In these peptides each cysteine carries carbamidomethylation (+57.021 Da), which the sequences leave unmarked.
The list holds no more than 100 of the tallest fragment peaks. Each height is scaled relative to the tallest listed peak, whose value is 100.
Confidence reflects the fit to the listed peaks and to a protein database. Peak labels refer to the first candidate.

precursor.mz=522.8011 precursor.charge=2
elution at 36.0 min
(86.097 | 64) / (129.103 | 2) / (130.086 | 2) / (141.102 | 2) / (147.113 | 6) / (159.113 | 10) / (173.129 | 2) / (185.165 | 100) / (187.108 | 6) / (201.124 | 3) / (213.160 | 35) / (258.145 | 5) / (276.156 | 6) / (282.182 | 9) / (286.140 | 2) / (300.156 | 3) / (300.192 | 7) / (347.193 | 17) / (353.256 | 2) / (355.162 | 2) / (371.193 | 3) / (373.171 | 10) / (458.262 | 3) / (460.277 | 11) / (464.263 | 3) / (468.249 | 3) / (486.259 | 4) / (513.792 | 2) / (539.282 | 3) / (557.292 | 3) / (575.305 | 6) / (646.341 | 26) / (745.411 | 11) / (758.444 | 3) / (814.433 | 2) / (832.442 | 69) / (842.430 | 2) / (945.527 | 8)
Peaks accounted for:
147.113  y1 +K
276.156  y2 +E
347.193  y3 +A
460.277  y4 +I
575.305  y5 +D
646.341  y6 +A
745.411  y7 +V
832.442  y8 +S
945.527  y9 +L
213.160  b2 +VL
300.192  b3 +S
129.103  y1-H2O
130.086  y1-NH3
258.145  y2-H2O
557.292  y5-H2O
814.433  y8-H2O
464.263  y9-H2O(2+)
282.182  b3-H2O
185.165  a2
513.792  prec-H2O(2+)
159.113  SV-CO internal
173.129  LS-CO internal
187.108  SV internal
201.124  LS internal
286.140  VAD internal
300.156  ADI internal
371.193  ADIA internal
373.171  SVAD internal
86.097  immonium L/I
Sequence: VLSVADIAEK [0.99]
PTMs: none
Formula: C46H81N11O16
Share of listed intensity explained: 95%
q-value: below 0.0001
Order not fixed by the main ion series: none

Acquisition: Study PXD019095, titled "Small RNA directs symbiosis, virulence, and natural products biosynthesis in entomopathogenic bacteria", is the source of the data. The sample was taken from Photorhabdus laumondii. Protein digestion was performed with trypsin. The instrument in this experiment was Q Exactive.